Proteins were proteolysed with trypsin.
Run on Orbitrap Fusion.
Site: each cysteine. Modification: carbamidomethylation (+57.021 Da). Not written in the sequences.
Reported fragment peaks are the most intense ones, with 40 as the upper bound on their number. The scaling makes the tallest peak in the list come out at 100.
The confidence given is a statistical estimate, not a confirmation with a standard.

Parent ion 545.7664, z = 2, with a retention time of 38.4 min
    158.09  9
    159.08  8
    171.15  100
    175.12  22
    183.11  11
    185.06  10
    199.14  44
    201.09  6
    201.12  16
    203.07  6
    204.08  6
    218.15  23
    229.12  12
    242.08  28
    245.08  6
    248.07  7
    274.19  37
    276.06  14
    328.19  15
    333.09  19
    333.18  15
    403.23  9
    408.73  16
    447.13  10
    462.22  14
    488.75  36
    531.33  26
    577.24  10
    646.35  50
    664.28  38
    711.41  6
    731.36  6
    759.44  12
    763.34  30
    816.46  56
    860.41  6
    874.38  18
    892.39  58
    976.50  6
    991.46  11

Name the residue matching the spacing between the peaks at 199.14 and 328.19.
The residue mass of glutamate (E) is 129.04, which matches the gap of 129.05.

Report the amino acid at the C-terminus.
Lysine, i.e. K.

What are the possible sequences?
VVEVSDEDAK (confident)

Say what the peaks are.
171.15 a2; 892.39 y8; 199.14 b2; 664.28 y6; 763.34 y7; 218.15 y2; 874.38 y8-H2O; 201.12 y2-NH3; 333.18 y3; 328.19 b3; 462.22 y4; 229.12 VE internal; 991.46 y9; 185.06 SD-H2O internal; 447.13 SDED internal; 577.24 y5; 203.07 SD internal; 245.08 DE internal
Probably mixed in: DCGIDKEVR [z=2] - 175.12 y1; 274.19 y2; 276.06 b2; 333.09 b3; 403.23 y3; 646.35 y5; 759.44 y6; 816.46 y7